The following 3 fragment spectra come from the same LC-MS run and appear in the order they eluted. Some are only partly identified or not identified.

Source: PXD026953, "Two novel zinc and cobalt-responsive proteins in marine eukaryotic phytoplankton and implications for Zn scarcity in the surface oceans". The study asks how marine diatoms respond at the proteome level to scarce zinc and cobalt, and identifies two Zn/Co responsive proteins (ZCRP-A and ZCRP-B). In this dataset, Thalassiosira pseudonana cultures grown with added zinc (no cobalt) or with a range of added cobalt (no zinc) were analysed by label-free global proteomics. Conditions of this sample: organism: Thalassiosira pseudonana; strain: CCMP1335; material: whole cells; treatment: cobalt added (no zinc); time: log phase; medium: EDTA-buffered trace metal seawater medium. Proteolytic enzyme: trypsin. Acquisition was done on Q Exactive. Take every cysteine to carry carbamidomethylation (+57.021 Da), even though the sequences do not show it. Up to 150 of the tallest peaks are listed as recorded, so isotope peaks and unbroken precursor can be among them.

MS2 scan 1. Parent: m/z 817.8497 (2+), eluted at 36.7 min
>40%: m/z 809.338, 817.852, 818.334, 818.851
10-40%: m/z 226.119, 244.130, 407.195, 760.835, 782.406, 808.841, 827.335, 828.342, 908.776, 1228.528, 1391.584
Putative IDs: {"DKYCQLPTGECNK and a sodium ion in place of a proton (+21.982 Da), position not fixed by the fragments": 0.40}
Interpreted peaks:
226.12	b2-H2O
244.13	b2
407.20	b3
808.84	precursor-H2O++
809.34	precursor-NH3++
817.85	precursor++
827.34	y7
828.34	y7 isotope
1228.53	y10
1391.58	y11

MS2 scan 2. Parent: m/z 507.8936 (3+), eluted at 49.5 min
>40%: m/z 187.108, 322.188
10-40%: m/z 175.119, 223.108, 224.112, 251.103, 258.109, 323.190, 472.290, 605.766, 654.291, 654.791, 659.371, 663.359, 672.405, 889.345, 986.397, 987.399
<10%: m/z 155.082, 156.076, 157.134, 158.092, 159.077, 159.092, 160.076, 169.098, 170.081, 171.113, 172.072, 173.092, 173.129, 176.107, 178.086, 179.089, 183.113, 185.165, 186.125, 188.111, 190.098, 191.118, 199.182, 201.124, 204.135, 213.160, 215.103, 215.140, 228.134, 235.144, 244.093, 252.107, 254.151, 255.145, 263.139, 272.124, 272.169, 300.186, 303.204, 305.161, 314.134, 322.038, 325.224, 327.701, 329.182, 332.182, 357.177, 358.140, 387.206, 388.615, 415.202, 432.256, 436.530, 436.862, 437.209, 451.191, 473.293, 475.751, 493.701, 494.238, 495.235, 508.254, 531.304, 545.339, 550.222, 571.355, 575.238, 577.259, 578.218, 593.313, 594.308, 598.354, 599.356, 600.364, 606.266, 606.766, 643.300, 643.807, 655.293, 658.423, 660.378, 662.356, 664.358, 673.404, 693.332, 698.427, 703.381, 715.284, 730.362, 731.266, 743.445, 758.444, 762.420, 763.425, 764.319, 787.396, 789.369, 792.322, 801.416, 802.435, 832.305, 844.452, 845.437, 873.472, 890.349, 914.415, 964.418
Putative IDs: {"DVPGTGNEHVGDFR + a sodium ion in place of a proton (+21.982 Da) (site open)": 0.90}
Interpreted peaks:
155.08	internal PG
158.09	y1-NH3
159.08	internal GT
172.07	internal GN
175.12	y1
187.11	a2
188.11	a2 isotope
215.10	b2
254.15	internal VPG
272.12	internal VGD
305.16	y2-NH3
322.19	y2
323.19	y2 isotope
357.18	y6-NH3++
436.53	y12+++
436.86	y12+++ isotope
437.21	y3
494.24	y4
577.26	y10++
578.22	internal PGTGNE[Cation:Na]
593.31	y5
605.77	y11++
606.27	y11++ isotope
606.77	y11++ 2nd isotope
654.29	y12++
654.79	y12++ isotope
655.29	y12++ 2nd isotope
730.36	y6
764.32	a8
792.32	b8

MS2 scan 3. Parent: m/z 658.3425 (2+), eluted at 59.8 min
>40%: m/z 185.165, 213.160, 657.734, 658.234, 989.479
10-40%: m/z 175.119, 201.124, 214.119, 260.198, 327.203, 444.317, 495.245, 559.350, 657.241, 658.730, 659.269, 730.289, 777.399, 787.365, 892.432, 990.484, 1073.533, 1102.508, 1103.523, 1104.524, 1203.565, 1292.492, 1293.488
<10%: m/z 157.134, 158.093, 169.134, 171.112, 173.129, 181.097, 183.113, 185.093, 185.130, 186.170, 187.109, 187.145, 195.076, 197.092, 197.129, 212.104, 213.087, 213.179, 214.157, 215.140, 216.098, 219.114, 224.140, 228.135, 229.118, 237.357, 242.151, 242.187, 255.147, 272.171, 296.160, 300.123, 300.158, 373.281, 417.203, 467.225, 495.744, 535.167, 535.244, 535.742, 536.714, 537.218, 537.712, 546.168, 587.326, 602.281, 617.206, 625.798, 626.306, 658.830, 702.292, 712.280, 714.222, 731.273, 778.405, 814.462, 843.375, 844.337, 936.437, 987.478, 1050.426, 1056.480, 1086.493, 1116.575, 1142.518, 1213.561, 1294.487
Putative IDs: none found